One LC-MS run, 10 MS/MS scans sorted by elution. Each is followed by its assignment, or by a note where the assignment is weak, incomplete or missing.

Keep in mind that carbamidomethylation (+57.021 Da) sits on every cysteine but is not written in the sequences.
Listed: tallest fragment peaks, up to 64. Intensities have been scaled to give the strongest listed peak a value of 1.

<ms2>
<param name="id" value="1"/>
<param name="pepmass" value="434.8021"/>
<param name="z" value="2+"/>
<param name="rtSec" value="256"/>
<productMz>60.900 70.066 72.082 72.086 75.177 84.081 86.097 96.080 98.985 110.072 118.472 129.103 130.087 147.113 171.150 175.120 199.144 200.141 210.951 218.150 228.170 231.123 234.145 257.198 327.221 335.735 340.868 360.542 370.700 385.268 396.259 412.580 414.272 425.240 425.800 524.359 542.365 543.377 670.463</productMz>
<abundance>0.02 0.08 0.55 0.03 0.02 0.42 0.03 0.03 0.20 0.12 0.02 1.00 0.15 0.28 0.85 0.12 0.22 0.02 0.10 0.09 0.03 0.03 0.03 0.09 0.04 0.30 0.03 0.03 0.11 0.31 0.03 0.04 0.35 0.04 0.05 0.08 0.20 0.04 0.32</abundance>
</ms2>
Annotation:
70.066 immonium P
72.082 immonium V
84.081 immonium K-NH3
129.103 y1-H2O
130.087 y1-NH3
147.113 y1
171.150 a2
199.144 b2
200.141 y2-H2O
218.150 y2
228.170 b4²⁺
257.198 int KK
327.221 y6-NH3²⁺
335.735 y6²⁺
385.268 y7²⁺
396.259 y4-H2O
414.272 y4
425.800 prec-H2O²⁺
542.365 y5
670.463 y6
Leading candidate: VVKKPVAK, 0.95
Modified residues: none; Precursor error: -1.1 ppm; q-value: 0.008

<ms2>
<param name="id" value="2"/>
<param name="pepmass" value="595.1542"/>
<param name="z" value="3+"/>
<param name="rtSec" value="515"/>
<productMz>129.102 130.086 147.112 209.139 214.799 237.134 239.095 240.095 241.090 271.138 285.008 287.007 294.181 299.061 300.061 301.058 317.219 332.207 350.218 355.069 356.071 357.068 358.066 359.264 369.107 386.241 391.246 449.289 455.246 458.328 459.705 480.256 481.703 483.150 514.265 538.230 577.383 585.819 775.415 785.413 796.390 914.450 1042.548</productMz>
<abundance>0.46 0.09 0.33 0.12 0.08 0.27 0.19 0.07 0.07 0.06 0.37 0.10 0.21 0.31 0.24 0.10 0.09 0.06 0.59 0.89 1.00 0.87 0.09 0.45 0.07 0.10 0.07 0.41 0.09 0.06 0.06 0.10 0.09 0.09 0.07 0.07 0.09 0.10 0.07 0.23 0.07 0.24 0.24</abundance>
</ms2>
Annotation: none
Leading candidate: none found

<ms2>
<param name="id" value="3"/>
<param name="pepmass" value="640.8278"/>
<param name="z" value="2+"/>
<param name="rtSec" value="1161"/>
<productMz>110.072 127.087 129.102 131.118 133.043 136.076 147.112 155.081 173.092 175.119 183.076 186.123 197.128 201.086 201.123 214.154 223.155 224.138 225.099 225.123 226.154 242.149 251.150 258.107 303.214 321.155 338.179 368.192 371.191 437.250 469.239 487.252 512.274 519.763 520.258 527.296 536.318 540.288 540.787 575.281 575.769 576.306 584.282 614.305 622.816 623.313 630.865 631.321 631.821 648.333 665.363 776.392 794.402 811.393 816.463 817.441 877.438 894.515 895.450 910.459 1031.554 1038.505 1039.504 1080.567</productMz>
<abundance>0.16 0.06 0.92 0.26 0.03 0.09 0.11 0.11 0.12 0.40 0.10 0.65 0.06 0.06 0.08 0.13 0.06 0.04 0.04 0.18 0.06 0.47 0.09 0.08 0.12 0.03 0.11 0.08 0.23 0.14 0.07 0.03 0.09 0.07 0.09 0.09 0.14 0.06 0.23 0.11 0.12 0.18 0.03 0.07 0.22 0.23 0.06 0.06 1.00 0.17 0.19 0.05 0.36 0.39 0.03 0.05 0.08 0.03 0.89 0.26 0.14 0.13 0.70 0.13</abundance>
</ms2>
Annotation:
136.076 immonium Y
175.119 y1
214.154 a2
224.138 b2-H2O
225.123 b2-NH3
242.149 b2
303.214 y2
371.191 b3
520.258 y8²⁺
575.281 y9-H2O²⁺
575.769 y9-NH3²⁺
584.282 y9²⁺
631.821 prec-H2O²⁺
648.333 y5
811.393 y6
910.459 y7
1039.504 y8
Leading candidate: LQEVYSEEKR, 0.98
Modified residues: none; Precursor error: +0.2 ppm; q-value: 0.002
Likely also present: EAGKTEEVVYR (2+, m/z 640.83): b2 201.086, b3 258.107, y2 338.179, y3 437.250, b5 487.252, y4 536.318, y5 665.363, y6 794.402, y7 895.450, y9 1080.567

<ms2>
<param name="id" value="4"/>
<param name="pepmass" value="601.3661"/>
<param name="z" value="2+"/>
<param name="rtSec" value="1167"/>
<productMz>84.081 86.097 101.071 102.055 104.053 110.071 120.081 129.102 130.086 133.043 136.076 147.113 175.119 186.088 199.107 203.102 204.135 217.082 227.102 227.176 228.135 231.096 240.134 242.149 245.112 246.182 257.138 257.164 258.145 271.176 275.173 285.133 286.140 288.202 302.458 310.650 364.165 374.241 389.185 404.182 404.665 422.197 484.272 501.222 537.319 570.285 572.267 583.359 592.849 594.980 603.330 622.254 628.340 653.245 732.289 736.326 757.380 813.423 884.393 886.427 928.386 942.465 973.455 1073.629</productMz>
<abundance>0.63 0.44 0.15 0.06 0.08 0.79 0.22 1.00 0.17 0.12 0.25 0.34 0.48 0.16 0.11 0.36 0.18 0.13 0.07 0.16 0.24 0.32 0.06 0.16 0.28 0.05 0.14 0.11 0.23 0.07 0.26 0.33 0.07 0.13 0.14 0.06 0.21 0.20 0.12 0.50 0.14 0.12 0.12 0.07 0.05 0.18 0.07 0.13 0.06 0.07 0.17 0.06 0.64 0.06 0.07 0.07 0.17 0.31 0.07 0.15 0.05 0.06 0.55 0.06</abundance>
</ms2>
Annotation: none
Leading candidate: unknown

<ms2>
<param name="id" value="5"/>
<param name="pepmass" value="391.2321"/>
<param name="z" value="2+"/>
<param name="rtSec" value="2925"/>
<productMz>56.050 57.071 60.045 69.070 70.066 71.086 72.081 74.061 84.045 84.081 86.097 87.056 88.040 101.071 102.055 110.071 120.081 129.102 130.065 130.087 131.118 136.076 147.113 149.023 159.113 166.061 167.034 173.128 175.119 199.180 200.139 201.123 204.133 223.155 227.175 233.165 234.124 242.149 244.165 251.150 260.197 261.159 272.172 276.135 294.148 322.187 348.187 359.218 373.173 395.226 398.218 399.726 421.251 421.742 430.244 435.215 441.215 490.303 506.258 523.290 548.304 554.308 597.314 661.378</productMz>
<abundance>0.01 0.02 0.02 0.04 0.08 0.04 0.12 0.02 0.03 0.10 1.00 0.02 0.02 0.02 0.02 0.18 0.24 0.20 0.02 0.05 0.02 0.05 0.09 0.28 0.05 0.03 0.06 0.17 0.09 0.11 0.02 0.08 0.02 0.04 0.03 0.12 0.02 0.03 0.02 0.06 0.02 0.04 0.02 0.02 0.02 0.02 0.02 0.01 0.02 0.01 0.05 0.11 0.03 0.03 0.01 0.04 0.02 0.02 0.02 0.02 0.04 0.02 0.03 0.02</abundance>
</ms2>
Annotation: none
Leading candidate: unknown

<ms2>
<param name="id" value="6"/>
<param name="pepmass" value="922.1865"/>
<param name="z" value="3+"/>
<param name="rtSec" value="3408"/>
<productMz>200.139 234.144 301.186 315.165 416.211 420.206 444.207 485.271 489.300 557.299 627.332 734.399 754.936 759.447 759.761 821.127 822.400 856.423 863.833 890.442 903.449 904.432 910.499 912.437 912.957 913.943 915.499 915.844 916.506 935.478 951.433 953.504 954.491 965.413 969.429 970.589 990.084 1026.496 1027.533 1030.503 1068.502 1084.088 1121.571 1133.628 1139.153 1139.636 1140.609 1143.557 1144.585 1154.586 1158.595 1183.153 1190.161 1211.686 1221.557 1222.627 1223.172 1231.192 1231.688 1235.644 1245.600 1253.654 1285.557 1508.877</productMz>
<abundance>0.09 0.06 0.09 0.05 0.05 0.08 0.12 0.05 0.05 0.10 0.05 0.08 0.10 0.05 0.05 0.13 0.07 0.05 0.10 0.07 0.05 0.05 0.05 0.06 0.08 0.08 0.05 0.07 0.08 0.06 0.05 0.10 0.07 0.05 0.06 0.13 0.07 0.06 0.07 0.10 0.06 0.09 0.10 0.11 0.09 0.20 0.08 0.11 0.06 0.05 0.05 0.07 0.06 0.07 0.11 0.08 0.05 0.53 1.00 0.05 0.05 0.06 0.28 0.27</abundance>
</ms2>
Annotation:
315.165 b3
916.506 prec-NH3³⁺
1027.533 y19²⁺
1084.088 y20²⁺
1133.628 y21²⁺
1190.161 y22²⁺
Leading candidate: VNTALVIVDREQGGKQNLENAGIVVK, 0.60; something else, 0.40
Likely also present: TAKPSPSDIEKVPTVLQPLRDQTIK (3+, m/z 921.19): b3 301.186, b5 485.271, y4 489.300, b10 1026.496, y13 1508.877

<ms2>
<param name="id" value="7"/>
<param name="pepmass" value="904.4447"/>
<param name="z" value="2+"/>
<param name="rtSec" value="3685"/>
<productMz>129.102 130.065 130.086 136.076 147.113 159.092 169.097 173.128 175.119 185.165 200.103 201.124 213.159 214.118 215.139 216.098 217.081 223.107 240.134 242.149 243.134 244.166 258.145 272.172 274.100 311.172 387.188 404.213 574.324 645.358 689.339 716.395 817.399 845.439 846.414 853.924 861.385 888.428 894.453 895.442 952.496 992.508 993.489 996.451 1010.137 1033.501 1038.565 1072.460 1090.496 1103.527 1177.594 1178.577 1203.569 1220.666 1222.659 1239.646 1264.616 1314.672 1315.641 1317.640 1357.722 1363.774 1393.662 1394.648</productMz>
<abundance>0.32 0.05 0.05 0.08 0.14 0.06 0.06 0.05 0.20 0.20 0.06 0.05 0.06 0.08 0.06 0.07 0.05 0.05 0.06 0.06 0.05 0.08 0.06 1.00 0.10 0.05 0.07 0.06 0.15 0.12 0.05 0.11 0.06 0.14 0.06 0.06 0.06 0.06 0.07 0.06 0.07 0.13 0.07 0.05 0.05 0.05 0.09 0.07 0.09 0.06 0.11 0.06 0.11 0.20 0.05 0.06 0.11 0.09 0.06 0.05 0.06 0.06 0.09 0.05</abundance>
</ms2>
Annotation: none
Leading candidate: no confident match
Several fragments fit a peptide of similar m/z: IKDM(+15.99)NAQADSLIESGQFEAAGIQEK (3+, m/z 903.77): y1 147.113, y3 404.213, y5 574.324, y6 645.358, y7 716.395, y8 845.439, b8 888.428, y9 992.508, b11 1203.569, y12 1264.616, y13 1393.662

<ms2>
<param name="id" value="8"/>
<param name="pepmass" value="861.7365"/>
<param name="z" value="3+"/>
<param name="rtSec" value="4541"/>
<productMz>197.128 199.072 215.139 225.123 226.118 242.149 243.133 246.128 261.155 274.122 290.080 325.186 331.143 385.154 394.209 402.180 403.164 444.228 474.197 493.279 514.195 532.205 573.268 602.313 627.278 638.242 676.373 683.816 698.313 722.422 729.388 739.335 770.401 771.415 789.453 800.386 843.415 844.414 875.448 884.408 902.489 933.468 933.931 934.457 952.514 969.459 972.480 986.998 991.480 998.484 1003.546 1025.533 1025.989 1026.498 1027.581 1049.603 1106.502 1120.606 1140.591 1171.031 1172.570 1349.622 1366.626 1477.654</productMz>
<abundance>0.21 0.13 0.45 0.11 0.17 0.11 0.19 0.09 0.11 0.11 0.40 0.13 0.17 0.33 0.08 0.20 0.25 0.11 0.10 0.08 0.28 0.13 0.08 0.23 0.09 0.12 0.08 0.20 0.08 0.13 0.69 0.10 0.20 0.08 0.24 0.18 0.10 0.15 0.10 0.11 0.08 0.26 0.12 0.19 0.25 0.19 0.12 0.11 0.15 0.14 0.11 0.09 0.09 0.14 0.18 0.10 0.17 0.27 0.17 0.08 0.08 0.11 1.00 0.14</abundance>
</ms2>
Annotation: none
Leading candidate: unknown
Several fragments fit a peptide of similar m/z: EICEIAVCLQPYDFDPNEKNK (3+, m/z 861.40): b2 243.133, y2 261.155, b3 403.164, b4 532.205, y6 729.388, y7 844.414, y8 991.480, y11 1366.626

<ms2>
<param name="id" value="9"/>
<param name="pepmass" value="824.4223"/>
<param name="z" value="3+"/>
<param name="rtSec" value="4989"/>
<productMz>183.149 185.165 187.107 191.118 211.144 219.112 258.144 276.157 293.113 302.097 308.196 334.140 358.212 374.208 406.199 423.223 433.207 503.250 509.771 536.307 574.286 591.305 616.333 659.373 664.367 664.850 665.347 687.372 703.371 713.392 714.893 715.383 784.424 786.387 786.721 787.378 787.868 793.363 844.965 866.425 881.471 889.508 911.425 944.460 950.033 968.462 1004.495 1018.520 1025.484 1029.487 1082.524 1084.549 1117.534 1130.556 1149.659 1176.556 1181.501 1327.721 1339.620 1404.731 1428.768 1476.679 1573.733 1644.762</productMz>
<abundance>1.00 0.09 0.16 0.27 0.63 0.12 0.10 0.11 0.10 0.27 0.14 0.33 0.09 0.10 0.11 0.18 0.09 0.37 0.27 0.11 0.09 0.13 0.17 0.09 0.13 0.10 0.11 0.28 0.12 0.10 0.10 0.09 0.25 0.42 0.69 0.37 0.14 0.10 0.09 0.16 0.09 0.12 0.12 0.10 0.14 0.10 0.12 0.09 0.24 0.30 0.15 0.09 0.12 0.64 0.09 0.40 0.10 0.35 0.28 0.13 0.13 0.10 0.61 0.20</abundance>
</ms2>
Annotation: none
Leading candidate: none found
Several fragments fit a peptide of similar m/z: LPPLYEIAPHYFYNSELFEK (3+, m/z 824.08): b2 211.144, y2 276.157, b3 308.196, y3 423.223, y4 536.307, y5 665.347, b6 713.392, y7 866.425, y8 1029.487, y9 1176.556, y10 1339.620, y11 1476.679, y12 1573.733, y13 1644.762

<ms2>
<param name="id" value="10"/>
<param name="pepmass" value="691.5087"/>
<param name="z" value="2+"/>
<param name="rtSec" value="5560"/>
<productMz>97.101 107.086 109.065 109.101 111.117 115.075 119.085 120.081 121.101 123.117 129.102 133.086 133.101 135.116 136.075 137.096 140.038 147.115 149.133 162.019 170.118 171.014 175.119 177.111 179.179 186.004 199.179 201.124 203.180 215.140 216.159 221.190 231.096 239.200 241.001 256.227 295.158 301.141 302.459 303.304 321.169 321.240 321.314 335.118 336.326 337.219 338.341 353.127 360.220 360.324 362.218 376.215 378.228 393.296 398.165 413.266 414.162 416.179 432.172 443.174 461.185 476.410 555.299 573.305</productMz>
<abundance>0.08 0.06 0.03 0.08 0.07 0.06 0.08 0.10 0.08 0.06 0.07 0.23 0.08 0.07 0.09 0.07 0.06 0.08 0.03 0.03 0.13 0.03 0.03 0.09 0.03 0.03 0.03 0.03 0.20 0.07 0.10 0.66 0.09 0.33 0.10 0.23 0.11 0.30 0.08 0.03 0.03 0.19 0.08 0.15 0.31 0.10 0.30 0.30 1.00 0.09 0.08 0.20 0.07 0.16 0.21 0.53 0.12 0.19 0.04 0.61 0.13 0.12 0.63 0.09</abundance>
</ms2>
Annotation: none
Leading candidate: no peptide assigned

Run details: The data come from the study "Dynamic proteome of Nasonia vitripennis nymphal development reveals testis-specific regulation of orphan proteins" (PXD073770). The sample originates from Nasonia vitripennis. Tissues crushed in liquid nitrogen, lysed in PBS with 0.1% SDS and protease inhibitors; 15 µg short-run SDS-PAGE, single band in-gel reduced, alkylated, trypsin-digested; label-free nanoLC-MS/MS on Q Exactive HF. Protease used: trypsin. Acquisition was done on Q Exactive HF.